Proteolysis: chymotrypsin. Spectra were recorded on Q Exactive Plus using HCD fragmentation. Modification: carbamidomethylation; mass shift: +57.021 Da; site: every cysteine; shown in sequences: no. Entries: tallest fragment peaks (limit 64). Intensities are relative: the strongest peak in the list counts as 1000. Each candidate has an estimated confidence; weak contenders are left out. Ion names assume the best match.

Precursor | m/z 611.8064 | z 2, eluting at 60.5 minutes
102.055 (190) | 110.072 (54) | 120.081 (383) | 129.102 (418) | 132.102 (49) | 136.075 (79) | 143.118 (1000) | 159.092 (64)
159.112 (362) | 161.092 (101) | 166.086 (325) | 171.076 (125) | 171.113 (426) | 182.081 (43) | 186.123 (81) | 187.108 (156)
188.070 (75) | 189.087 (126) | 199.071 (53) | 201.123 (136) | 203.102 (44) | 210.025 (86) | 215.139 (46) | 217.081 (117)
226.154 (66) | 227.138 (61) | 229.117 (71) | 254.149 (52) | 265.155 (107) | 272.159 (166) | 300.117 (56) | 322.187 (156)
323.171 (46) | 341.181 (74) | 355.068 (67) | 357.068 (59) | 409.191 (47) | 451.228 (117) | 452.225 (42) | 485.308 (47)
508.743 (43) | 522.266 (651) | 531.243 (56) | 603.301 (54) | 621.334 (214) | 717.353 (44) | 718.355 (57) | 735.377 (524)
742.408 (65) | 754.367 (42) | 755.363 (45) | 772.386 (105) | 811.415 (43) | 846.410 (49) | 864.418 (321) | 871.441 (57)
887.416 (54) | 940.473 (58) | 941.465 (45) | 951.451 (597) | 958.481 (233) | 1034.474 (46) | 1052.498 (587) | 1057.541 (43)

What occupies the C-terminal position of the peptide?
Phenylalanine, symbol F.

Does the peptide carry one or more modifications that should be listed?
No, none to report.

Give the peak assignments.
166.086: y1 +F
322.187: y2 +R
451.228: y3 +E
522.266: y4 +A
621.334: y5 +V
735.377: y6 +N
864.418: y7 +E
951.451: y8 +S
1052.498: y9 +T
171.113: b2 +GI
272.159: b3 +T
772.386: b8
718.355: y6-NH3
846.410: y7-H2O
254.149: b3-H2O
341.181: b4-H2O
754.367: b8-H2O
755.363: b8-NH3
143.118: a2
161.092: internal TS-CO
171.076: internal TS-H2O
189.087: internal TS
199.071: internal SE-H2O
215.139: internal IT
217.081: internal SE
102.055: imm E
120.081: imm F

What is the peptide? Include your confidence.
GITSENVAERF, 99%

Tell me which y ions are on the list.
y1, y2, y3, y4, y5, y6, y7, y8 and y9.